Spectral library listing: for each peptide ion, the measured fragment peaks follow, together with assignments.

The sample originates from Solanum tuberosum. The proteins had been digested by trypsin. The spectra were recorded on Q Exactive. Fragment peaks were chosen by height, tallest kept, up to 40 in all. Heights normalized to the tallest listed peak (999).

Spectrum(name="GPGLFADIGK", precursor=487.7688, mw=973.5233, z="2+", peakList=[(101.077, 84), (120.082, 500, "imm F"), (127.088, 789, "a2+"), (129.093, 351), (130.088, 96, "y1-NH3+"), (132.103, 150), (141.070, 70), (143.119, 95), (147.113, 168, "y1+"), (155.082, 470, "b2+"), (169.130, 97), (185.142, 63), (186.116, 109), (196.143, 553), (197.131, 428), (199.183, 81), (201.124, 80), (204.135, 320, "y2+"), (212.104, 461, "b3+"), (214.154, 999), (215.163, 74), (224.139, 662), (225.129, 187), (227.176, 72), (242.151, 658), (245.185, 364), (246.170, 57), (249.120, 81), (297.193, 334), (317.218, 286, "y3+"), (334.141, 276, "internal-FAD"), (337.222, 213), (338.199, 74), (355.234, 371), (419.229, 59), (432.245, 117, "y4+"), (468.319, 305), (503.276, 116, "y5+"), (650.351, 264, "y6+"), (820.456, 202, "y8+")])
Confidence: 99%

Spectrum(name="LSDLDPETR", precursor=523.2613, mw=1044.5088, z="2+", peakList=[(110.073, 423), (120.082, 187), (129.099, 295), (136.077, 588), (141.098, 93), (147.109, 109), (169.103, 116), (171.125, 203), (173.125, 209, "a2+"), (175.115, 197), (183.134, 143), (185.155, 236), (201.123, 179, "b2+"), (203.106, 198), (209.119, 202), (213.137, 168), (229.117, 87), (237.132, 82), (240.132, 99), (245.114, 999), (249.155, 227), (251.115, 126), (255.140, 144), (272.172, 473), (276.157, 223), (298.140, 95, "b3-H2O+"), (316.151, 136, "b3+"), (338.147, 181), (473.216, 87), (490.263, 102), (502.264, 819, "y4+"), (535.289, 188), (617.298, 119, "y5+"), (660.366, 301), (730.374, 103, "y6+"), (835.395, 122), (845.405, 211, "y7+"), (850.372, 417), (932.449, 282, "y8+"), (949.440, 206)])
Confidence: 99%

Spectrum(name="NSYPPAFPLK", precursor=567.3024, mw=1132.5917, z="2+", peakList=[(102.057, 102), (110.073, 130), (120.082, 313, "imm F"), (129.098, 465), (130.081, 286), (131.118, 217), (136.077, 745, "imm Y"), (147.110, 271, "y1+"), (157.088, 191), (159.093, 999), (169.103, 95), (171.094, 98), (174.090, 199, "a2+"), (175.108, 110), (177.092, 75), (183.129, 130), (185.124, 155), (187.098, 157), (199.113, 109), (201.117, 76), (202.084, 237, "b2+"), (205.097, 87), (211.138, 77), (233.126, 89), (244.120, 135), (260.144, 127), (266.148, 81, "internal-PPA"), (274.123, 97), (288.122, 101), (333.191, 159), (335.138, 145), (341.205, 78), (347.134, 141, "b3-H2O+"), (357.249, 248, "y3+"), (365.146, 155, "b3+"), (385.229, 176, "y7++"), (391.177, 96), (413.219, 228, "internal-PPAF"), (672.408, 184, "y6+"), (769.460, 456, "y7+")])
Confidence: 99%

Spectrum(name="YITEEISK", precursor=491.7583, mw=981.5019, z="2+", peakList=[(102.057, 54), (110.073, 81), (120.081, 124), (129.101, 464, "y1-H2O+"), (130.080, 244), (136.076, 999, "imm Y"), (147.109, 255), (157.101, 94), (159.092, 148), (175.117, 110), (183.136, 52), (185.111, 71), (187.109, 54), (199.141, 130), (201.121, 54), (203.105, 55), (215.133, 61), (227.115, 84), (231.096, 163), (234.144, 180, "y2+"), (249.158, 538, "a2+"), (260.182, 66), (347.229, 94, "y3+"), (360.141, 245, "internal-TEE"), (432.255, 88), (472.251, 98), (476.272, 72, "y4+"), (488.281, 48), (539.294, 110), (587.353, 84), (599.315, 67), (658.424, 76), (685.296, 67), (697.378, 102), (706.361, 357, "y6+"), (716.392, 62), (725.373, 146), (798.379, 50), (810.462, 88), (819.444, 57, "y7+")])
Confidence: 99%

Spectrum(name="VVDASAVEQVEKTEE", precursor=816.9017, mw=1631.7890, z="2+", peakList=[(129.101, 396), (148.061, 112, "y1+"), (159.081, 77), (171.148, 999, "a2+"), (187.083, 106), (199.145, 424, "b2+"), (212.116, 83), (213.115, 79), (215.104, 84, "internal-VD"), (229.119, 92, "internal-VE"), (231.098, 170, "internal-TE"), (240.127, 343), (256.093, 110, "internal-DAS-H2O"), (258.127, 244), (259.089, 155), (274.105, 91, "internal-DAS"), (286.140, 123, "internal-VDA"), (314.171, 493, "b3+"), (327.135, 179), (339.179, 156), (345.143, 142, "internal-DASA"), (355.162, 158), (357.191, 281), (385.210, 110, "b4+"), (426.197, 125), (444.208, 259), (454.232, 142, "b5-H2O+"), (506.247, 350, "y4+"), (525.267, 129, "b6-H2O+"), (543.278, 220, "b6+"), (635.288, 223, "y5+"), (734.356, 128, "y6+"), (800.378, 76), (844.400, 110, "y7-H2O+"), (973.456, 82, "y8-H2O+"), (991.458, 155, "y8+"), (1090.526, 115, "y9+"), (1161.561, 81, "y10+"), (1248.594, 80, "y11+"), (1434.656, 94, "y13+")])
Confidence: 99%

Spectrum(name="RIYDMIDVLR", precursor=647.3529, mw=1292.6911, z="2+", peakList=[(101.078, 85), (110.073, 131), (112.088, 203, "imm R-NH3"), (115.084, 114), (120.082, 472), (129.100, 317), (130.076, 222), (133.068, 84), (136.077, 152, "imm Y"), (147.111, 157), (155.089, 101), (157.113, 300), (158.091, 149, "y1-NH3+"), (159.093, 301), (172.076, 100), (175.120, 997, "y1+"), (183.144, 250), (185.142, 186), (187.100, 124), (211.141, 116), (225.169, 274), (233.164, 190), (234.159, 83), (253.166, 95, "b2-NH3+"), (271.174, 205, "y2-NH3+"), (387.272, 999, "y3+"), (531.256, 173, "b4-NH3+"), (548.283, 717, "b4+"), (638.839, 519, "precursor-NH3++"), (679.322, 147, "b5+"), (746.422, 505, "y6+"), (861.448, 91, "y7+"), (890.407, 199, "b7-NH3+"), (907.434, 917, "b7+"), (1006.502, 197, "b8+"), (1024.513, 192, "y8+"), (1030.560, 85), (1091.592, 99, "a9+"), (1119.585, 110, "b9+"), (1137.597, 160, "y9+")])
Confidence: 99%